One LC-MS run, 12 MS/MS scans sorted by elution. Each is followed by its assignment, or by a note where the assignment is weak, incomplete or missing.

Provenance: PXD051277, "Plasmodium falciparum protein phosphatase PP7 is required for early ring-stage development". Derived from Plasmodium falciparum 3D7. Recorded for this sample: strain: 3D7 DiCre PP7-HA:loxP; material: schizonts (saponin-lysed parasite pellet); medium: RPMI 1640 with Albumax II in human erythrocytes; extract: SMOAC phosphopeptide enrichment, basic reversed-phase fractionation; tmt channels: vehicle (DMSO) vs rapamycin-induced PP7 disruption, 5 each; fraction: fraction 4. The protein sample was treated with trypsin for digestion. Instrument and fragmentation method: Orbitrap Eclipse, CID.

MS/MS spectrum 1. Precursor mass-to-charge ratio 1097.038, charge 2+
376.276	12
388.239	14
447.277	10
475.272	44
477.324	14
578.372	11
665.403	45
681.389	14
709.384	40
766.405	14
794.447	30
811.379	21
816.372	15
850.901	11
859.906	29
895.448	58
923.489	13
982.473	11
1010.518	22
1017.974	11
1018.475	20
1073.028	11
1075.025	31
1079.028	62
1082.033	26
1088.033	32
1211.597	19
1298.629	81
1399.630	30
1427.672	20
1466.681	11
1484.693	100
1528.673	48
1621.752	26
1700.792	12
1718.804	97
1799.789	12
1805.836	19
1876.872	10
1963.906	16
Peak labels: 376.276 y1 +K[+229.1629] | 477.324 y2 +T | 578.372 y3 +T | 665.403 y4 +S | 794.447 y5 +E | 923.489 y6 +E | 1010.518 y7 +S | 1211.597 y9 +NS | 1298.629 y10 +S | 1427.672 y11 +E | 1484.693 y12 +G | 1621.752 y13 +H | 811.379 y13(2+) | 1718.804 y14 +P | 859.906 y14(2+) | 1805.836 y15 +S | 1876.872 y16 +A | 388.239 b2 +[+229.1629]-SA | 475.272 b3 +S | 709.384 b5 +PH | 766.405 b6 +G | 895.448 b7 +E | 982.473 b8 +S | 1399.630 b12 | 1528.673 b13 +E | 1466.681 y12-H2O | 1700.792 y14-H2O | 850.901 y14-H2O(2+) | 1799.789 b16-H2O | 447.277 a3 | 681.389 a5 | 1088.033 prec-H2O(2+)
Proposed peptide: [+229.1629]-SASPHGESNSSEESTTK[+229.1629]
Match probability: 99%
Formula: C83[13C]8H147N23[15N]2O37; Monoisotopic mass: 2192.0599 Da

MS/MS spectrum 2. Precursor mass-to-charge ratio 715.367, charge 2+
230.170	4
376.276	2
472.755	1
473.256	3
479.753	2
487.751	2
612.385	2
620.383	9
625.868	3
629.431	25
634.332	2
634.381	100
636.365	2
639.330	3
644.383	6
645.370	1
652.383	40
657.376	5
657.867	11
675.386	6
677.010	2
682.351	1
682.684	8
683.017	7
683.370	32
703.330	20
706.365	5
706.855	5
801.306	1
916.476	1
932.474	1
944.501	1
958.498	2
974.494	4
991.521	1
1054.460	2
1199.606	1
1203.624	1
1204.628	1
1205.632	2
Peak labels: 376.276 y1 +K[+229.1629] | 629.431 y3 +PR | 473.256 b2 +[+229.1629]-NE | 801.306 b4 +M[+15.9949]T[+79.9663] | 1054.460 b6 +PR | 703.330 b4-H3PO4 | 683.370 prec-CH4SO(2+) | 706.365 prec-H2O(2+) | 706.855 prec-NH3(2+) | 230.170 whole tag
Proposed peptide: [+229.1629]-NEM[+15.9949]T[+79.9663]PRK[+229.1629]
Match probability: 95%
Formula: C51[13C]8H103N14[15N]2O20PS; Monoisotopic mass: 1428.7202 Da

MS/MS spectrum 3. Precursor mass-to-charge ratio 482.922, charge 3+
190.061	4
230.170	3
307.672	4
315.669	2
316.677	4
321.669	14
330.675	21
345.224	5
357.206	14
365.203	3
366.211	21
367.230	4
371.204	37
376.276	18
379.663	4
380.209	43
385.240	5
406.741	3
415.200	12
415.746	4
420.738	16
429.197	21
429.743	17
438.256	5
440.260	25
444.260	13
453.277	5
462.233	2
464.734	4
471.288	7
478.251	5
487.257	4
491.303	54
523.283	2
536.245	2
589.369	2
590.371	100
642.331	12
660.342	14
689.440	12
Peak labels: 376.276 y1 +K[+229.1629] | 491.303 y2 +D | 590.371 y3 +V | 689.440 y4 +V | 345.224 y4(2+) | 367.230 b1 +[+229.1629]-H | 379.663 b4(2+) +S[+79.9663]SH | 429.197 b5(2+) +V | 536.245 b7(2+) +VD | 523.283 b3-H3PO4 | 660.342 b4-H3PO4 | 330.675 b4-H3PO4(2+) | 380.209 b5-H3PO4(2+) | 429.743 b6-H3PO4(2+) | 487.257 b7-H3PO4(2+) | 230.170 whole tag
Proposed peptide: [+229.1629]-HS[+79.9663]SHVVDK[+229.1629]
Match probability: 75%
Alternative assignments: [+229.1629]-HSS[+79.9663]HVVDK[+229.1629] (25%)
The doubt is over which residue is modified.

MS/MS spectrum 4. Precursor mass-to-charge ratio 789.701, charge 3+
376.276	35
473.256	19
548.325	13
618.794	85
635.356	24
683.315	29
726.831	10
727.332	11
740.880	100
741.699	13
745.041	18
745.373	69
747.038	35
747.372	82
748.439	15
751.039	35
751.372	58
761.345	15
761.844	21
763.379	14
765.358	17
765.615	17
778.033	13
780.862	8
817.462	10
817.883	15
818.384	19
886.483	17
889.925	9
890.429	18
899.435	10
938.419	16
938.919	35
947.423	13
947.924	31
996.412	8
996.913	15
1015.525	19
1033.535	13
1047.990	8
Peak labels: 376.276 y1 +K[+229.1629] | 548.325 y3 +GD | 635.356 y4 +S | 748.439 y5 +L | 947.924 y14(2+) | 473.256 b2 +[+229.1629]-NE | 618.794 b8(2+) | 683.315 b9(2+) +E | 726.831 b10(2+) +S | 996.412 b15(2+) | 817.462 y6-H3PO4 | 1033.535 y8-H3PO4 | 938.919 y14-H2O(2+) | 761.345 b11-H3PO4(2+) | 817.883 b12-H3PO4(2+) | 947.423 b15-H3PO4(2+) | 727.332 b10(2+) 13C | 761.844 b11-H3PO4(2+) 13C | 818.384 b12-H3PO4(2+) 13C | 996.913 b15(2+) 13C
Proposed peptide: [+229.1629]-NETRNNYDESS[+79.9663]LSGDK[+229.1629]
Match probability: 98%
Formula: C88[13C]8H154N25[15N]2O40P; Monoisotopic mass: 2366.0793 Da

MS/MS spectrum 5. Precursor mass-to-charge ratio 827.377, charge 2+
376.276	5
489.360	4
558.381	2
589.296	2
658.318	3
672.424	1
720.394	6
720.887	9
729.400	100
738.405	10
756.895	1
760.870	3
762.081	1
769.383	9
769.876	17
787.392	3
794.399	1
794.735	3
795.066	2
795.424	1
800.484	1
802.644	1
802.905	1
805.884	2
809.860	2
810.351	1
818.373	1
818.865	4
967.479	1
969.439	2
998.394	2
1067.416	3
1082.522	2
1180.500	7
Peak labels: 376.276 y1 +K[+229.1629] | 489.360 y2 +I | 589.296 b3 +[+229.1629]-MNN | 998.394 b6 +S[+79.9663]QN | 558.381 y3-H3PO4 | 672.424 y4-H3PO4 | 800.484 y5-H3PO4 | 967.479 y6-H3PO4 | 658.318 b4-H3PO4 | 1067.416 b7-H3PO4 | 1180.500 b8-H3PO4 | 818.373 prec-H2O(2+) | 818.865 prec-NH3(2+)
Proposed peptide: [+229.1629]-MNNS[+79.9663]QNS[+79.9663]IK[+229.1629]
Match probability: 99%
Formula: C56[13C]8H112N16[15N]2O26P2S; Monoisotopic mass: 1652.7400 Da

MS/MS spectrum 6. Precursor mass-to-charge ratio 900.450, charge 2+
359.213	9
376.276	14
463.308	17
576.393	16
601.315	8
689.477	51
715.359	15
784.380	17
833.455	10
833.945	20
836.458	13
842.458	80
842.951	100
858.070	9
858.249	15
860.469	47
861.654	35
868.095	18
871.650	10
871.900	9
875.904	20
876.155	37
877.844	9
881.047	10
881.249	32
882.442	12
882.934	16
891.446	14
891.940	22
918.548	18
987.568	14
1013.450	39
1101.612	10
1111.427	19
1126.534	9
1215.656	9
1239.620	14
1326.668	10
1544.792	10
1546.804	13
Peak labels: 376.276 y1 +K[+229.1629] | 463.308 y2 +S | 576.393 y3 +L | 689.477 y4 +I | 918.548 y6 +ND | 359.213 b1 +[+229.1629]-E | 601.315 b3 +QN | 715.359 b4 +N | 1111.427 b7 +S[+79.9663]ND | 987.568 y7-H3PO4 | 1101.612 y8-H3PO4 | 1215.656 y9-H3PO4 | 784.380 b5-H3PO4 | 1013.450 b7-H3PO4 | 1126.534 b8-H3PO4 | 1239.620 b9-H3PO4 | 891.446 prec-H2O(2+) | 891.940 prec-NH3(2+)
Proposed peptide: [+229.1629]-EQNNS[+79.9663]NDILSK[+229.1629]
Match probability: 99%
Formula: C66[13C]8H125N18[15N]2O29P; Monoisotopic mass: 1798.8868 Da

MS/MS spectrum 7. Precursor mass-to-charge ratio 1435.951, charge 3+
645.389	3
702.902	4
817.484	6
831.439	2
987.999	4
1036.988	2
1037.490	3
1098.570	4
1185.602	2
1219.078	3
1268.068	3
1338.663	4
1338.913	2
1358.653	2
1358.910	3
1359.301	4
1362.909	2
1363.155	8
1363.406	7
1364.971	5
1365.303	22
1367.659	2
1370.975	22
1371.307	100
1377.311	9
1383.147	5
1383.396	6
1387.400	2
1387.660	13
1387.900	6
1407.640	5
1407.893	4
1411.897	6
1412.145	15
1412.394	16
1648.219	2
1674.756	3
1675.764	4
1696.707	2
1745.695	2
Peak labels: 1098.570 y7 | 1185.602 y8 +S | 1674.756 y12 | 817.484 b3 +[+229.1629]-DK[+229.1629]D | 645.389 b5(2+) +K[+229.1629]D | 702.902 b6(2+) +D | 1036.988 b11(2+) | 987.999 b11-H3PO4(2+) | 1037.490 b11(2+) 13C | 1675.764 y12 13C
Proposed peptide: [+229.1629]-DK[+229.1629]DK[+229.1629]DDEQS[+79.9663]EDS[+79.9663]NYDEC[+57.0215]EASPYFEGEK[+229.1629]
Match probability: 75%
Alternative assignments: [+229.1629]-DK[+229.1629]DK[+229.1629]DDEQS[+79.9663]EDSNYDEC[+57.0215]EAS[+79.9663]PYFEGEK[+229.1629] (10%); [+229.1629]-DK[+229.1629]DK[+229.1629]DDEQS[+79.9663]EDSNY[+79.9663]DEC[+57.0215]EASPYFEGEK[+229.1629] (5%)
The doubt is over which residue is modified.

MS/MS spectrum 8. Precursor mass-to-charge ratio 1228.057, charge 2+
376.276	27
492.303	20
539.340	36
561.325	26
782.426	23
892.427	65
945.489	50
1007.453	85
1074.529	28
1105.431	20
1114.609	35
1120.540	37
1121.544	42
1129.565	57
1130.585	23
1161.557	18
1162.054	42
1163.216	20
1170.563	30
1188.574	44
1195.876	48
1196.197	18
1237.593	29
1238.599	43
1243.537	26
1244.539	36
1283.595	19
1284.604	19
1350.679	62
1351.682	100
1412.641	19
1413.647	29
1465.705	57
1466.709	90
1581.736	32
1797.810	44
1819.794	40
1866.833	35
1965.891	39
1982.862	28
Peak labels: 376.276 y1 +K[+229.1629] | 539.340 y2 +Y | 782.426 y4 +NE | 945.489 y5 +Y | 1074.529 y6 +E | 1237.593 y7 +Y | 1350.679 y8 +I | 1465.705 y9 +D | 492.303 b2 +[+229.1629]-YV | 1105.431 b7 | 561.325 b3-H3PO4 | 892.427 b6-H3PO4 | 1007.453 b7-H3PO4 | 1120.540 b8-H3PO4 | 1283.595 b9-H3PO4 | 1412.641 b10-H3PO4 | 1121.544 b8-H3PO4 13C | 1238.599 y7 13C | 1284.604 b9-H3PO4 13C | 1351.682 y8 13C | 1413.647 b10-H3PO4 13C | 1466.709 y9 13C
Proposed peptide: [+229.1629]-YVS[+79.9663]SEDDIYEYNEYK[+229.1629]
Match probability: 80%
Alternative assignments: [+229.1629]-YVSS[+79.9663]EDDIYEYNEYK[+229.1629] (20%)
The doubt is over which residue is modified.

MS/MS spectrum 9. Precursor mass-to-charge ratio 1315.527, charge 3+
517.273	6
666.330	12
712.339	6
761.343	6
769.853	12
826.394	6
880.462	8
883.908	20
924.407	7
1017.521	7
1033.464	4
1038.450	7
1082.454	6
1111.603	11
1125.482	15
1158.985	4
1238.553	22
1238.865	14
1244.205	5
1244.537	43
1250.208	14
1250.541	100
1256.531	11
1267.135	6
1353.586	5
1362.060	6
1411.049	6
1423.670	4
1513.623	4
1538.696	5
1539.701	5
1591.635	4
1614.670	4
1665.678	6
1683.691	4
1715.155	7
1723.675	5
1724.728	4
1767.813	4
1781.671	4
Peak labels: 517.273 y4 | 761.343 y6 +ED | 924.407 y7 +Y | 1038.450 y8 +N | 1125.482 y9 +S | 1353.586 y11 +DL | 1513.623 y12 +C[+57.0215] | 1614.670 y13 +T | 1781.671 y14 +S[+79.9663] | 666.330 b4 | 880.462 b6 +TL | 1017.521 b7 +H | 1423.670 b10 +NYE | 712.339 b10(2+) | 1538.696 b11 +D | 769.853 b11(2+) | 826.394 b12(2+) +I | 883.908 b13(2+) +D | 1082.454 b16(2+) +S[+79.9663]TE | 1683.691 y14-H3PO4 | 1033.464 b16-H3PO4(2+) | 1539.701 b11 13C
Proposed peptide: [+229.1629]-FSSDTLHNYEDIDS[+79.9663]TES[+79.9663]TC[+57.0215]DLSNYEDDLNR
Match probability: 60%
Alternative assignments: [+229.1629]-FSSDTLHNYEDIDS[+79.9663]TEST[+79.9663]C[+57.0215]DLSNYEDDLNR (15%); [+229.1629]-FSSDTLHNYEDIDST[+79.9663]ES[+79.9663]TC[+57.0215]DLSNYEDDLNR (15%)
The doubt is over which residue is modified.

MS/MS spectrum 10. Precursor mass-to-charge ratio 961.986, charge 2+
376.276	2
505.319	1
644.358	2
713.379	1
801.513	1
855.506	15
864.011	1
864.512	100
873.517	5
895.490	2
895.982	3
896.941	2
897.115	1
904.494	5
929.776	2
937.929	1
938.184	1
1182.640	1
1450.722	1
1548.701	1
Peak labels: 376.276 y1 +K[+229.1629] | 505.319 y2 +E | 644.358 b4 | 713.379 b5-H3PO4
Proposed peptide: [+229.1629]-NSNVS[+79.9663]TLS[+79.9663]LLEK[+229.1629]
Match probability: 60%
Alternative assignments: [+229.1629]-NSNVS[+79.9663]T[+79.9663]LSLLEK[+229.1629] (20%); [+229.1629]-NSNVST[+79.9663]LS[+79.9663]LLEK[+229.1629] (10%); anything else (10%)
The doubt is over which residue is modified.

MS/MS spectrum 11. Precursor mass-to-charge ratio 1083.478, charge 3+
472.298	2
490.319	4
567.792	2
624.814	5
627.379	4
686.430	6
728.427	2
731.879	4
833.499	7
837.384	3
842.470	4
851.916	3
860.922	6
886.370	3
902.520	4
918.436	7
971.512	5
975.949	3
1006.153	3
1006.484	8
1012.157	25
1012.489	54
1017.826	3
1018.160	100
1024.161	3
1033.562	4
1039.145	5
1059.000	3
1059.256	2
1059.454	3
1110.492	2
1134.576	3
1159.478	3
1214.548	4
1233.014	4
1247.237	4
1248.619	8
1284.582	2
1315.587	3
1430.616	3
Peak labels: 490.319 y2 +NK[+229.1629] | 627.379 y3 +H | 728.427 y4 +T | 842.470 y5 +N | 971.512 y6 +E | 1134.576 y7 +Y | 567.792 y7(2+) | 1248.619 y8 +N | 624.814 y8(2+) | 731.879 y10(2+) +TI | 860.922 y12(2+) +EE | 918.436 y13(2+) +D | 975.949 y14(2+) +D | 1059.454 y15(2+) +S[+79.9663] | 472.298 b2 +[+229.1629]-IE | 686.430 b4 +TI | 833.499 b5 +F | 851.916 y12-H2O(2+) | 1159.478 y17-H3PO4(2+) | 1233.014 y18-H3PO4(2+) | 902.520 b6-H3PO4 | 1033.562 b7-H3PO4 | 1315.587 b9-H3PO4 | 1430.616 b10-H3PO4
Proposed peptide: [+229.1629]-IETIFS[+79.9663]MS[+79.9663]DDEETINYENTHNK[+229.1629]
Match probability: 99%
Formula: C127[13C]8H210N30[15N]2O54P2S; Monoisotopic mass: 3247.4075 Da

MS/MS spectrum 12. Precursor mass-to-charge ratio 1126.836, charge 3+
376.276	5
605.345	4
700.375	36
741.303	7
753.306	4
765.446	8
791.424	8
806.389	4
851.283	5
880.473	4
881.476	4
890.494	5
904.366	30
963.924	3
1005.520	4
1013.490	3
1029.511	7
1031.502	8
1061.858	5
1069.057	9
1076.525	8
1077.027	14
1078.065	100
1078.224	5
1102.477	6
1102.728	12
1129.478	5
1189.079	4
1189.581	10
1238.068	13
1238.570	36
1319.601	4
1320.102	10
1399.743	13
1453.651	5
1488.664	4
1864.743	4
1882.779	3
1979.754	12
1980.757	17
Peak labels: 376.276 y1 +K[+229.1629] | 605.345 y3 +ND | 791.424 y4 +W | 890.494 y5 +V | 1005.520 y6 +D | 1399.743 y10 | 700.375 y10(2+) | 1238.068 y19(2+) | 1319.601 y20(2+) +Y | 741.303 b4 | 904.366 b5 +Y | 1129.478 b7 +PQ | 1453.651 b10 +PNL | 1979.754 b14 | 1076.525 y17-H3PO4(2+) | 1189.079 y19-H3PO4(2+) | 806.389 b5-H3PO4 | 1031.502 b7-H3PO4 | 1077.027 y17-H3PO4(2+) 13C | 1189.581 y19-H3PO4(2+) 13C | 1238.570 y19(2+) 13C | 1320.102 y20(2+) 13C | 1980.757 b14 13C
Proposed peptide: [+229.1629]-SS[+79.9663]EQYPQPNLS[+79.9663]DEDPPISDVWNDK[+229.1629]
Match probability: 55%
Alternative assignments: [+229.1629]-S[+79.9663]SEQYPQPNLS[+79.9663]DEDPPISDVWNDK[+229.1629] (30%)
The doubt is over which residue is modified.